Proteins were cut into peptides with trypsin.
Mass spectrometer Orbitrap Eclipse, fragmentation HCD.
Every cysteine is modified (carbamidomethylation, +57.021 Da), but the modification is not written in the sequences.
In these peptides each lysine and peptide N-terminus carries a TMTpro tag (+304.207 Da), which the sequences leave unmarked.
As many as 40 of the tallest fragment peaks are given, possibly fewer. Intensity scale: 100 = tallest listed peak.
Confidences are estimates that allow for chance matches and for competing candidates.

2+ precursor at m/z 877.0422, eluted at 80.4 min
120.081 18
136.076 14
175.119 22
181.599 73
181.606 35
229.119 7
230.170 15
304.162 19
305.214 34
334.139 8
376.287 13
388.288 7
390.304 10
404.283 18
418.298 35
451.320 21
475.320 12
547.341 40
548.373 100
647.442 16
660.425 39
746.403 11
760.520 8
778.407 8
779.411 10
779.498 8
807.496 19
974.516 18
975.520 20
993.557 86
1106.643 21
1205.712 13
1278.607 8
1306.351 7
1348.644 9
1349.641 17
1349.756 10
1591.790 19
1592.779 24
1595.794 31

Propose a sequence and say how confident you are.
LELFADIVPK
Reliability: 99%

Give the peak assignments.
y2 = 548.373; b6 = 993.557; b2 = 547.341; b3 = 660.425; b1 = 418.298; tag ion = 305.214; y1 = 451.320; b7 = 1106.643; b4 = 807.496; immonium F = 120.081; y3 = 647.442; b8 = 1205.712; a1 = 390.304; int(FAD) = 334.139; a4 = 779.498; y4 = 760.520; int(DI) = 229.119

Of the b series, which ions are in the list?
b1, b2, b3, b4, b6, b7 and b8.

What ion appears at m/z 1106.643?
The ion observed at m/z 1106.643 is b7. It represents the first 7 residues (LELFADI), charge 1+.

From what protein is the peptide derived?
Peptidyl-prolyl cis-trans isomerase D (Ppid, Q9CR16), residues 34 to 43.